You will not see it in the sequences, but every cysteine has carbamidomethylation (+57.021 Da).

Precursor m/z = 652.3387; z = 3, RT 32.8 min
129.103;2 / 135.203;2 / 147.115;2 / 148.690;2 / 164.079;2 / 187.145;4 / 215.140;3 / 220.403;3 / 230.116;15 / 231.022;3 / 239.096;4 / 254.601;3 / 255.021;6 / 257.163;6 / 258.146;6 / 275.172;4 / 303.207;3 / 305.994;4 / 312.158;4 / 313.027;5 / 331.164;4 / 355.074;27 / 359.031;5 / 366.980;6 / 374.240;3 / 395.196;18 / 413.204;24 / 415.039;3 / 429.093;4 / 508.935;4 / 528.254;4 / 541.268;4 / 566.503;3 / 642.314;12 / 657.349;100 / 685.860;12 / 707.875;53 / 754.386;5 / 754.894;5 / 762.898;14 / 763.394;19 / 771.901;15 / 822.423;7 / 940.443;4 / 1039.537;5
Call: [Gln->pyro-Glu]-QSLTQTPGREPSTSQVQK
Posterior probability: 90%
Chemical formula: C81H135N25O31; Monoisotopic mass: 1953.9756 Da; Precursor error: +9.5 ppm; Explained intensity: 72%; Bonds covered: 7 of 17; Species: Homo sapiens; Residues whose order the peaks leave open: Q1-L3, P7-Q15
Assigned peaks:
y1-H2O 129.10
y1 147.12
int(LT-CO) 187.15
int(LT) 215.14
int(TQ) 230.12
y2-H2O 257.16
y2-NH3 258.15
y2 275.17
b3 312.16
int(TQT) 331.16
y3 374.24
b4-H2O 395.20
b4 413.20
b5 541.27
b6 642.31
y12++ 657.35
y13++ 707.88
y14-H2O++ 762.90
y14-NH3++ 763.39
y14++ 771.90
y15++ 822.42

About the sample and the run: The origin of the sample is Homo sapiens. Protease: trypsin. Precursors were fragmented using HCD.